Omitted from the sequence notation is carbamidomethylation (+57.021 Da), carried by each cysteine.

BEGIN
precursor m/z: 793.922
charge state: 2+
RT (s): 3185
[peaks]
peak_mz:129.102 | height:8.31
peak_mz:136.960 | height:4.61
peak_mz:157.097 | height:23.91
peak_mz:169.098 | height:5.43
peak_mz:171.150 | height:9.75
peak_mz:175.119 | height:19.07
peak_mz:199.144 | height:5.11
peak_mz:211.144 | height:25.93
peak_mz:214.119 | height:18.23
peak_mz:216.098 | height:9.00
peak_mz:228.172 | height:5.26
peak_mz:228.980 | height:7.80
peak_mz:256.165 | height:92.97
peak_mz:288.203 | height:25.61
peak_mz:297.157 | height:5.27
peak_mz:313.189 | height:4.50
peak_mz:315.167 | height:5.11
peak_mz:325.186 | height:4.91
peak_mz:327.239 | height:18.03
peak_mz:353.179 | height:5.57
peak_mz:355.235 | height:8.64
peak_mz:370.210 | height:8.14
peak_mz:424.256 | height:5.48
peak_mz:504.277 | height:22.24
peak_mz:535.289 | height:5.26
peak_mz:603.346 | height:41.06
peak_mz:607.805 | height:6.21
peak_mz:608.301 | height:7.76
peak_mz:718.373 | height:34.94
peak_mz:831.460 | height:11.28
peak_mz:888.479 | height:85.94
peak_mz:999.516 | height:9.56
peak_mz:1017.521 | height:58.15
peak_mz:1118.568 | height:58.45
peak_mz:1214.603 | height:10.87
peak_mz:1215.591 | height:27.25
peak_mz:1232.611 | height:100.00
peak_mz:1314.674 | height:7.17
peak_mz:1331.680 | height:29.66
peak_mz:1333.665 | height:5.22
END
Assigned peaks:
175.119  y(1)
288.203  y(2)
504.277  y(4)
603.346  y(5)
718.373  y(6)
831.460  y(7)
888.479  y(8)
1017.521  y(9)
1118.568  y(10)
1232.611  y(11)
1331.680  y(12)
157.097  b(2)
256.165  b(3)
355.235  b(4)
999.516  y(9)-H2O
1214.603  y(11)-H2O
1215.591  y(11)-NH3
607.805  y(11)-H2O^2+
608.301  y(11)-NH3^2+
129.102  a(2)
228.172  a(3)
327.239  a(4)
171.150  int. VV-CO
199.144  int. VV
214.119  int. VN
216.098  int. NT
297.157  int. VNT-H2O
313.189  int. VVN
315.167  int. VNT
370.210  int. GVVN
Proposed sequence: VGVVNTEGLDVSEIR, 0.99
Modifications: none
Calculated mass: 1585.8312 Da
Matched intensity: 91%
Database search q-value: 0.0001
Observed mass: 1585.829 Da
Residues the ladder does not order: V1-G2, S12-E13

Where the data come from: Recorded for this sample: organism: Metallosphaera javensis; material: whole cells; treatment: none (host monoculture). The digest was prepared with trypsin. Fragmentation was carried out by HCD, with Orbitrap Exploris 480 as the instrument.